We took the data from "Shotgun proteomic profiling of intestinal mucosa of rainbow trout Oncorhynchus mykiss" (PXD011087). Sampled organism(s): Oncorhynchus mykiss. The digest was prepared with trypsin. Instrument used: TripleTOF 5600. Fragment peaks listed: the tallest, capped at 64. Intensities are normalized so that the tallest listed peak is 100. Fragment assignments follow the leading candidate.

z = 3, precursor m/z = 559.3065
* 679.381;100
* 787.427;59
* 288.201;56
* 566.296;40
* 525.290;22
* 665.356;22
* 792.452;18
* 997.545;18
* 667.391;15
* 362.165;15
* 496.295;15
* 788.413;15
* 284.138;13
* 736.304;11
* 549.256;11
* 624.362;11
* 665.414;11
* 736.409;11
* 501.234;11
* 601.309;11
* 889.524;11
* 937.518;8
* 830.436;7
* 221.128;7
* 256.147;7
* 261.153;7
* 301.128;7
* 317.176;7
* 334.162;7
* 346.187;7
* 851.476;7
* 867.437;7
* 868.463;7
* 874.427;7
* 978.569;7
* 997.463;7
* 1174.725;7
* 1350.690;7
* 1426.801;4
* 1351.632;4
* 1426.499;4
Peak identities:
  288.201 y2 +IR
  566.296 y4 +YD
  679.381 y5 +I
  792.452 y6 +I
  889.524 y7 +P
  496.295 b4
  624.362 b5 +Q
  787.427 b6 +Y
  997.545 b8 +PI
  549.256 y4-NH3
  867.437 b7-NH3
Peptide candidates: {"VPWIQYPIIYDIR": "90%"}
PTMs: none
Molecular formula: C83H122N18O19
Precursor mass error: -9.4 ppm
Explained intensity: 55%
Bond coverage: 7 of 12
Taxon: Oncorhynchus mykiss
Residues whose order the peaks leave open: V1-I4, Y10-D11, I12-R13